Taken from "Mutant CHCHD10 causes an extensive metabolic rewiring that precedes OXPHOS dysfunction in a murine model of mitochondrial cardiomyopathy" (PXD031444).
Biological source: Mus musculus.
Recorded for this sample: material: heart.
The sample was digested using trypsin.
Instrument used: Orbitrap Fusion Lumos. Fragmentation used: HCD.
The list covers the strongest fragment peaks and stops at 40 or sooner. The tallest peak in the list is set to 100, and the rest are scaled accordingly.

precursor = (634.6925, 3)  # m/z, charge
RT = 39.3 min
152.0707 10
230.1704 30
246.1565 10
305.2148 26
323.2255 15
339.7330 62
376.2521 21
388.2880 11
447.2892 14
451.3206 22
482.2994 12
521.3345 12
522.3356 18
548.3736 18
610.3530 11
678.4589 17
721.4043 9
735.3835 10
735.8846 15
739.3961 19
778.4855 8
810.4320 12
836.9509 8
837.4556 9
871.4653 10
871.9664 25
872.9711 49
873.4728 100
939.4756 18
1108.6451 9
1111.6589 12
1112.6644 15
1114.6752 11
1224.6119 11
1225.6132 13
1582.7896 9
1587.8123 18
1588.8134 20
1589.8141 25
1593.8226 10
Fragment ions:
cleaved tag: 305.2148
y3 2+: 339.7330
b1: 376.2521
b2: 447.2892
y1: 451.3206
y6 2+: 482.2994
b3: 610.3530
y3: 678.4589
b4: 739.3961
b5: 810.4320
b6: 939.4756
b9: 1224.6119
b9 isotope: 1225.6132
Assignment: [TMTpro]-AAYEAELGDARK[TMTpro] - secure
Intensity explained: 34% | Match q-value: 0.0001 | Source protein: Prelamin-A/C (Lmna, P48678) | Position in protein: 79-90 | Protein's organism: Mus musculus | Residues whose order the peaks leave open: L7-D9, A10-R11